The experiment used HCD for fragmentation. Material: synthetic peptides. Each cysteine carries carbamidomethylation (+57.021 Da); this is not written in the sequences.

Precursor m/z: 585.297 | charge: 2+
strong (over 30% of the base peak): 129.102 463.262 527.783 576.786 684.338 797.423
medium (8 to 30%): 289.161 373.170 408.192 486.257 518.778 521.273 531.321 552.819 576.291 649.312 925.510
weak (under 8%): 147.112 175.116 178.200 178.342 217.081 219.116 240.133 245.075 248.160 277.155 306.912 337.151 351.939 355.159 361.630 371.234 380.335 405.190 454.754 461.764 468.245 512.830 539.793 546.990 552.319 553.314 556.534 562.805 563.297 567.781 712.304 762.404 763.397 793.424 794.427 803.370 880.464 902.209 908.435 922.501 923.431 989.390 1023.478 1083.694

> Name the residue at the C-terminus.
K (lysine).

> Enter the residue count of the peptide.
Residues: 9.

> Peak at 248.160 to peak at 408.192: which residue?
The difference is 160.032, which corresponds to cysteine (C) with carbamidomethylation, residue mass 160.031.

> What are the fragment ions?
147.11 is y1; 248.16 is y2; 408.19 is y3; 521.27 is y4; 684.34 is y5; 797.42 is y6; 925.51 is y7; 463.26 is y7 2+; 527.78 is y8 2+; 245.08 is b2; 373.17 is b3; 486.26 is b4; 649.31 is b5; 762.40 is b6; 1023.48 is b8; 129.10 is y1-H2O; 454.75 is y7-NH3 2+; 518.78 is y8-H2O 2+; 355.16 is b3-H2O; 468.25 is b4-H2O; 217.08 is a2; 576.29 is p-H2O 2+; 576.79 is p-NH3 2+; 277.16 is internal LY

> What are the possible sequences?
- DEKLYICTK (confident)

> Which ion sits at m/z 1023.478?
m/z 1023.478 represents b8, namely the first 8 residues (DEKLYICT), charge 1+.